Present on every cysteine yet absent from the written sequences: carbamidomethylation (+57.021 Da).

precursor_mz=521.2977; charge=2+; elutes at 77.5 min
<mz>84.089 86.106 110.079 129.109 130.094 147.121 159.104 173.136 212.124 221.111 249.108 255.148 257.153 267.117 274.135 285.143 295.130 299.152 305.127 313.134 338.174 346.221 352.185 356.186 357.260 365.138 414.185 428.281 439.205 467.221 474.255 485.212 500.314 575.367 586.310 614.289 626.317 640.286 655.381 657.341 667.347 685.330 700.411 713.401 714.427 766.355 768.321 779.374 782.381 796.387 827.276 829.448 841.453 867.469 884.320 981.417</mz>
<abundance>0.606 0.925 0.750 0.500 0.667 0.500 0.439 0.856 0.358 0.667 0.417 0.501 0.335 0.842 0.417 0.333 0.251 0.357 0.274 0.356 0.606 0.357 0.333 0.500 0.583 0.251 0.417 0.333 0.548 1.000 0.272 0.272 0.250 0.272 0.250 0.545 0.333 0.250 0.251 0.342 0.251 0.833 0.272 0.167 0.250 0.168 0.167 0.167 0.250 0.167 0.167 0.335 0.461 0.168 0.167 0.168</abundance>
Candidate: SLEHFAPIK
Certainty: 95%
Also possible: none
Monoisotopic mass: 1040.5655 Da | Mass error: +14.7 ppm | Explained intensity: 15% | Bond coverage: 5 of 8
What each peak is:
* 428.281 = y4
* 841.453 = y7 +EHF
* 467.221 = b4
* 614.289 = b5 +F
* 685.330 = b6 +A
* 782.381 = b7 +P

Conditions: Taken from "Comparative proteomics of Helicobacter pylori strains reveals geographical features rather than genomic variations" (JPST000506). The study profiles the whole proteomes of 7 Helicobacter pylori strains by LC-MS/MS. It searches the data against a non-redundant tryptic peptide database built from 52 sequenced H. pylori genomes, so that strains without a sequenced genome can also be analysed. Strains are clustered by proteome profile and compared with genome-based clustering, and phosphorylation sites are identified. Experimental condition: organism: Helicobacter pylori. Enzyme: trypsin.